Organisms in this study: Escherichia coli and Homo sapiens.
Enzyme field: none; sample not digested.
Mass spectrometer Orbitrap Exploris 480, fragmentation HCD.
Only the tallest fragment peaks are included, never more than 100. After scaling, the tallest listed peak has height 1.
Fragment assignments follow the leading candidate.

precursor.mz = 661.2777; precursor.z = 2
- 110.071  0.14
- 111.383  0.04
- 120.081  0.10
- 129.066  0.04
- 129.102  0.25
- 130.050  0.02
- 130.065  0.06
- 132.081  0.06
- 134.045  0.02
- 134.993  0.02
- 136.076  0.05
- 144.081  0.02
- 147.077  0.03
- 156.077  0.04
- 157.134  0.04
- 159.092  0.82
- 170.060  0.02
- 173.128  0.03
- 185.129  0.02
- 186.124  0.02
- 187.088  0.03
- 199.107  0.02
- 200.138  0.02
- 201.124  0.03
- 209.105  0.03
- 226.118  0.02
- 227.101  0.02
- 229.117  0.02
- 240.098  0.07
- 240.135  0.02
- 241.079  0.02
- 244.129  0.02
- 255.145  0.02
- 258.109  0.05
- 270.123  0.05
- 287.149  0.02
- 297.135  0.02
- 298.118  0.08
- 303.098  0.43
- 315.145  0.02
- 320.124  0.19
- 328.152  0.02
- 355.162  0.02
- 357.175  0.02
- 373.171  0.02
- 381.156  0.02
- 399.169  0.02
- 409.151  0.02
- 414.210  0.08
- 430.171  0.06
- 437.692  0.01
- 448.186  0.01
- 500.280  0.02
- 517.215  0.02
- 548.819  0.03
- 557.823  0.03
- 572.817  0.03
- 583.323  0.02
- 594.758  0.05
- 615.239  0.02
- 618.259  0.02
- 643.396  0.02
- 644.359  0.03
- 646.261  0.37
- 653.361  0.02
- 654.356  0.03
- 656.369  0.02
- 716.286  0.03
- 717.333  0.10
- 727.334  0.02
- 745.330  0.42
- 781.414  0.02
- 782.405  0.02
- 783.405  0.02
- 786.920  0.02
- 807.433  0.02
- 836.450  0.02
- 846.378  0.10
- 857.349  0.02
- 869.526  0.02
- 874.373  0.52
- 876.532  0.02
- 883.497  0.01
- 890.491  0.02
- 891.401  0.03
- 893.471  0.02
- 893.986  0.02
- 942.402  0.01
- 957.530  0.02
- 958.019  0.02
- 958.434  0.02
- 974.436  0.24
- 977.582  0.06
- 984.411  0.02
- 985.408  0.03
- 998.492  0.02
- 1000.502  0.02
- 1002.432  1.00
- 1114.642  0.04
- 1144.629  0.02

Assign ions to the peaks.
y(1) 134.045, y(2) 320.124, y(3) 448.186, b(4) 414.210, b(5) 517.215, b(6) 646.261, b(7) 745.330, b(7)^2 373.171, b(8) 874.373, b(8)^2 437.692, b(9) 1002.432, b(10)^2 594.758, y(3)-H2O 430.171, b(8)-NH3 857.349, b(9)-NH3 985.408, a(7) 717.333, a(8) 846.378, a(9) 974.436, internal EV-CO 201.124, internal EV 229.117, internal EQ-H2O 240.098, internal EQ 258.109, internal QW-CO 287.149, internal QW 315.145, internal VEQ 357.175, immonium W 159.092

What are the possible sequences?
RAADCEVEQWD
Probability correct: 0.99
Other candidates: none in contention

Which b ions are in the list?
b4, b5, b6, b7, b8, b9 and b10.

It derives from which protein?
Glyoxylate reductase/hydroxypyruvate reductase (GRHPR, Q9UBQ7, Homo sapiens), residues 25 to 35.

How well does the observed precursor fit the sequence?
Expected m/z 661.2775; deviation +0.3 ppm.